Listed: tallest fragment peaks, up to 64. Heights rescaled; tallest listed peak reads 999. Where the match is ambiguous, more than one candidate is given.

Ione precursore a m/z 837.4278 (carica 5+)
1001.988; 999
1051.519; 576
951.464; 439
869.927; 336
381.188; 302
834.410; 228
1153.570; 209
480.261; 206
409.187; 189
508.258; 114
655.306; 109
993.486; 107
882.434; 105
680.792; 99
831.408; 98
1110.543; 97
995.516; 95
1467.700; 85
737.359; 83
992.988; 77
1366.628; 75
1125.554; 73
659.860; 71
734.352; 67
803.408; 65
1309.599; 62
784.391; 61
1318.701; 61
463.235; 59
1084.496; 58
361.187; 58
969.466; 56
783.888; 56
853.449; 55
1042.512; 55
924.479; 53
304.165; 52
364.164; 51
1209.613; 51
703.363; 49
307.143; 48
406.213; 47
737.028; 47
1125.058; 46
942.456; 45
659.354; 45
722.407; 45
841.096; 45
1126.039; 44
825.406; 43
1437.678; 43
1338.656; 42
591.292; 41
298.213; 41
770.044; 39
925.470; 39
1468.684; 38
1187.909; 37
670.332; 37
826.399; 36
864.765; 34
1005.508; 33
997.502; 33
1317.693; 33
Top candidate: LLAEPVPGIKAEPDESNARYFHVVIAGPQDSPFEGGTFK
Assignment confidence: 60%
Other possibilities: anything else 40%
Measured neutral mass: 4182.103 Da
Peaks accounted for: 882.434 y8, 969.466 y9 +S, 1084.496 y10 +D, 1309.599 y12 +PQ, 655.306 y12²⁺, 1366.628 y13 +G, 1437.678 y14 +A, 825.406 y16²⁺ +VI, 298.213 b3 +LLA, 951.464 y9-H2O, 1209.613 b22-NH3²⁺
Likely co-fragmented peptide: GFGFVTYATVEEVDAAMNARPHK, 3+, precursor 837.41. Ions: 409.187 b4, 508.258 b5, 722.407 y6, 853.449 y7, 924.479 y8, 995.516 y9, 1110.543 y10, 1338.656 y12, 1467.700 y13

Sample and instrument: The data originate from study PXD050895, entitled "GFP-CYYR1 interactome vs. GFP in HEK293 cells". Sample origin: Homo sapiens. Conditions of this sample: strain: HEK293; material: cell lysate; extract: GFP-Trap affinity pull-down. Protease used: trypsin. Instrument used: Q Exactive HF-X. Fragmentation used: HCD.